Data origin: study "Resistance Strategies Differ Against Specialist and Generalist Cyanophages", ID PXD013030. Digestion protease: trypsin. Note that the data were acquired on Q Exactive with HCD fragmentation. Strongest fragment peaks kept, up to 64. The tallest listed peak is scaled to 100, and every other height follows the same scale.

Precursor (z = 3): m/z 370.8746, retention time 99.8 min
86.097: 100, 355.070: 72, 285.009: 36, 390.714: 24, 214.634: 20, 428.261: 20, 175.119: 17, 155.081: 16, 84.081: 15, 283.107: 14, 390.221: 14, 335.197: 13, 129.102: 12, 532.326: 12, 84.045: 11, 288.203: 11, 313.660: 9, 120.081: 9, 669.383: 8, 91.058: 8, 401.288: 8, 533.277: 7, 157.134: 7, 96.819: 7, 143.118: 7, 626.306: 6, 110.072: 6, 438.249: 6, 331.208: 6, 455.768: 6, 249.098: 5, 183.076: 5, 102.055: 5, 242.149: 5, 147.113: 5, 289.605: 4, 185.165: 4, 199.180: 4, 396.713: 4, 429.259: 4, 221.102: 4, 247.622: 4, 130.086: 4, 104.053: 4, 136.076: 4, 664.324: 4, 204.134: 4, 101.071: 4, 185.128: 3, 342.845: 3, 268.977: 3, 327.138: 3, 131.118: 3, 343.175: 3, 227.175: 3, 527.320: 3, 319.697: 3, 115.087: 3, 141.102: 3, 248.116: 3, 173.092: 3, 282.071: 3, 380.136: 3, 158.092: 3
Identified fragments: 175.119 y1 | 288.203 y2 | 401.288 y3 | 532.326 y4 | 669.383 y5 | 335.197 y5++ | 455.768 y7++ | 158.092 y1-NH3 | 390.714 y6-NH3++ | 183.076 b2-H2O | 102.055 a1 | 173.092 a2 | 84.045 immonium E-H2O | 86.097 immonium L/I | 101.071 immonium Q | 104.053 immonium M | 110.072 immonium H
Candidates, best first:
1. EALQHMIIR	confident, 99%
PTMs: none; Elemental formula: C48H83N15O13S; Calculated monoisotopic mass: 1109.6015 Da; Intensity explained: 38%; Measured neutral mass: 1109.602 Da; Order not shown by the fragments: E1-A2, L3-Q4